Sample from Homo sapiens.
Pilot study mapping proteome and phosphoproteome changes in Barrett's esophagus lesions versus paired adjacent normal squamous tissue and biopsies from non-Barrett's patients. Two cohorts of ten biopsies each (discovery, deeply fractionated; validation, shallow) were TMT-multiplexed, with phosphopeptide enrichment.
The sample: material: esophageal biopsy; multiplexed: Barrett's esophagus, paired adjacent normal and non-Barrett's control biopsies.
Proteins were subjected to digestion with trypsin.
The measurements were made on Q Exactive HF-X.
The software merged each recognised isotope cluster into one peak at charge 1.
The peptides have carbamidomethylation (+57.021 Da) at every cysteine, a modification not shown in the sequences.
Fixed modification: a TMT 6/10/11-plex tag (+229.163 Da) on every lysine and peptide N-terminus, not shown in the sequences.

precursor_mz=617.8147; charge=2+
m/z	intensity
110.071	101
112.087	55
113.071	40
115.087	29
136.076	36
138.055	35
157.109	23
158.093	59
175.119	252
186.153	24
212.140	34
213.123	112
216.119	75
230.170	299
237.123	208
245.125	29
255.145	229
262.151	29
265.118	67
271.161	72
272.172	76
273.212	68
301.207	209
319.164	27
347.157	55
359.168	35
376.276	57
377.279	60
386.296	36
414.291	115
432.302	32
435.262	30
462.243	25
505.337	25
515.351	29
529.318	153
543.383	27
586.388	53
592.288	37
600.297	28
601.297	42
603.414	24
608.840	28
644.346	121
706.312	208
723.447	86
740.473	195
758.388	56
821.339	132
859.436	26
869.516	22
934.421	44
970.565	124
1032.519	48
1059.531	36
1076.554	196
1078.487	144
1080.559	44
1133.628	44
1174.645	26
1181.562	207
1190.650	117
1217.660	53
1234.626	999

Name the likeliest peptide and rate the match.
VEADNNTSR [95%]

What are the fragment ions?
112.087 is Imm-R-NH3, 157.109 is y1-H2O, 158.093 is y1-NH3, 175.119 is y1, 230.170 is cleaved tag, 245.125 is y2-NH3, 262.151 is y2, 529.318 is b3, 644.346 is b4, 706.312 is y6, 758.388 is b5, 1234.626 is p

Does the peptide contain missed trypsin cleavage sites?
None present.

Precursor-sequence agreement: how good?
The calculated value is m/z 617.8149, and the resulting error is -0.3 ppm.

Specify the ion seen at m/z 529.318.
Peak at m/z 529.318, assigned b3: the first 3 residues (VEA), charge 1+.

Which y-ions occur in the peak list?
y1, y2 and y6.